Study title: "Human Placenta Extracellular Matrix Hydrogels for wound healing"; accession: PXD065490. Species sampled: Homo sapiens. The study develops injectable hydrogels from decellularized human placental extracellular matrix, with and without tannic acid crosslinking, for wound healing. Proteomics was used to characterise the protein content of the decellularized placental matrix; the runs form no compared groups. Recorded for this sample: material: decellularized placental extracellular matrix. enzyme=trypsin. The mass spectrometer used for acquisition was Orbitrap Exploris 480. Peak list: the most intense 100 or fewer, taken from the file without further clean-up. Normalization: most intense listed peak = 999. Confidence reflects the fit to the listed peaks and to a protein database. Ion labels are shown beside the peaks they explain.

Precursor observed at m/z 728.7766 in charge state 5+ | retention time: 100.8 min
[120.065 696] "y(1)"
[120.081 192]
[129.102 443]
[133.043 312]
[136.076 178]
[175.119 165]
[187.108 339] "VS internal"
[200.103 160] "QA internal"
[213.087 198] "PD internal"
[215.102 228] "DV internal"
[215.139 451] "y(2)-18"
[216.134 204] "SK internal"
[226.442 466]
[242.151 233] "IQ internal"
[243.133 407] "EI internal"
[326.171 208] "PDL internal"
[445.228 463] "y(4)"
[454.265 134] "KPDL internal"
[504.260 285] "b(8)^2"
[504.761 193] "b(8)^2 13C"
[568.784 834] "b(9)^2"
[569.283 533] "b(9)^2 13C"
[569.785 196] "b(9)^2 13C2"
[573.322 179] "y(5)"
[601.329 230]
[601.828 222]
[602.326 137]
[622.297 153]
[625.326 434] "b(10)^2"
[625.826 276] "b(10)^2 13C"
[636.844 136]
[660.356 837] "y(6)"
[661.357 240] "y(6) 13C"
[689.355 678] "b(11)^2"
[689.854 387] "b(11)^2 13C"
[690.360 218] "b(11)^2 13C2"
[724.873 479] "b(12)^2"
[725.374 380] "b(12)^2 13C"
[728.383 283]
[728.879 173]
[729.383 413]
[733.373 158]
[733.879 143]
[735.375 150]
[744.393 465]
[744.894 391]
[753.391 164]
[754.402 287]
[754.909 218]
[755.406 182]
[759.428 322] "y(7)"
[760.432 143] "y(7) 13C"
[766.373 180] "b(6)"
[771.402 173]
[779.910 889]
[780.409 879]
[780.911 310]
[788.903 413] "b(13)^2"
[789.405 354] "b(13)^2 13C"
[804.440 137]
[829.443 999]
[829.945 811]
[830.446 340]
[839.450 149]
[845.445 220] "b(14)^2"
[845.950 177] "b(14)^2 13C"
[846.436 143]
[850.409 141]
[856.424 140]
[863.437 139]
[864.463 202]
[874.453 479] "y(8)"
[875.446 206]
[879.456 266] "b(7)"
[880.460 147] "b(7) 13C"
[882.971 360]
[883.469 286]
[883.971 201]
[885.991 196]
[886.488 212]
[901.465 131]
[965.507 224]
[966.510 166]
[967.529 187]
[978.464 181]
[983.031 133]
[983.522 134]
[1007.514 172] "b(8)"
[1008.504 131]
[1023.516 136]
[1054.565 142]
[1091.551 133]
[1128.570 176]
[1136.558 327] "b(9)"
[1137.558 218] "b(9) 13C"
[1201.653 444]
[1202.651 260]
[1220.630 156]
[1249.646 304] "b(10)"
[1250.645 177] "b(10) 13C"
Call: KLHEEEIQELQAQIQEQHVQIDVDVSKPDLT
Est. probability: 99%
Modified residues: none; Elemental formula: C157H255N43O56; Monoisotopic mass: 3638.8428 Da; Mass error: +1.1 ppm; Backbone bonds with an ion: 15 of 30; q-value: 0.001; Species: Homo sapiens; Measured neutral mass: 3638.847 Da; Specificity: one end was not made by the enzyme; Order not shown by the fragments: K1-E6, Q15-V23, P28-L30